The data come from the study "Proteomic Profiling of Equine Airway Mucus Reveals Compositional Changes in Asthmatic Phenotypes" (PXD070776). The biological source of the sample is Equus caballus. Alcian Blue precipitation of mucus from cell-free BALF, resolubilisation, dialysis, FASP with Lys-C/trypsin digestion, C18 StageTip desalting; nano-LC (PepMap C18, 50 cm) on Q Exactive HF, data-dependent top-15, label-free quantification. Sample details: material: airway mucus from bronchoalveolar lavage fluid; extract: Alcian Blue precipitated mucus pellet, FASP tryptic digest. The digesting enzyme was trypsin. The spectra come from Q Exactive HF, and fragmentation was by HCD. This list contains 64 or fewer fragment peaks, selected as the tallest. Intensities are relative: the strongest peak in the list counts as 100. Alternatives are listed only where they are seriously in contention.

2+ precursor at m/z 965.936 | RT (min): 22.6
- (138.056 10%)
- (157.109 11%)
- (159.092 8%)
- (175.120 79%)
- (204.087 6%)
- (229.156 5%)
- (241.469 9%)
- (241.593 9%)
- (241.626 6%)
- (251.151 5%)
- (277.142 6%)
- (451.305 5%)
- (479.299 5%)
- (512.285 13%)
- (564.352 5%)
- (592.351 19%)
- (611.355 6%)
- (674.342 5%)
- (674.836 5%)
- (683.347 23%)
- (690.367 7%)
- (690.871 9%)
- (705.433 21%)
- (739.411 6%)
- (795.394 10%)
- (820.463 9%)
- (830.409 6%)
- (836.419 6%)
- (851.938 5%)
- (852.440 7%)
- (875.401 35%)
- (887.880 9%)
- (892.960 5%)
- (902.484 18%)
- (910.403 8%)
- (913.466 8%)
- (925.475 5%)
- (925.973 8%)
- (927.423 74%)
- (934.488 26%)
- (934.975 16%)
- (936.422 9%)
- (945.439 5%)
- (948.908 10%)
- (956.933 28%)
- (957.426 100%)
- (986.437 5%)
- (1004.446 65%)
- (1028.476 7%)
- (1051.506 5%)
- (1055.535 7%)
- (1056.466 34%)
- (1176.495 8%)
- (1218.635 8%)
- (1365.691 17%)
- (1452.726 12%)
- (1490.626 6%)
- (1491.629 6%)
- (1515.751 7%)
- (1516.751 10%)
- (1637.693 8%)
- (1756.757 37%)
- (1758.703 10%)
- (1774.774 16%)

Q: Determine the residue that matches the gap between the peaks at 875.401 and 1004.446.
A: The gap equals 129.045 and corresponds to glutamate (E), which has a residue mass of 129.043.

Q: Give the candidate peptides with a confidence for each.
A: RHFWQGDEPQSSWDR (confidence 0.99)

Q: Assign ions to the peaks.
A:
- y1-H2O, 157.109
- imm(W), 159.092
- y1, 175.120
- b2-NH3, 277.142
- y7, 875.401
- y14²⁺, 887.880
- b7-NH3, 910.403
- b7, 927.423
- parent-H2O²⁺, 956.933
- parent-NH3²⁺, 957.426
- y8-H2O, 986.437
- y8, 1004.446
- a8, 1028.476
- b8, 1056.466
- y10, 1176.495
- y12, 1490.626
- y12+i, 1491.629
- y13, 1637.693
- b14, 1756.757
- y14, 1774.774

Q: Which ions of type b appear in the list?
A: b7, b8 and b14.

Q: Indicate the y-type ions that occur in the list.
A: y1, y7, y8, y10, y12, y13 and y14.

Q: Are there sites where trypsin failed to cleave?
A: Count: 1. Location: after R1.

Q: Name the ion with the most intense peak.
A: What appears at m/z 957.426 is parent-NH3²⁺, namely the whole peptide after loss of ammonia.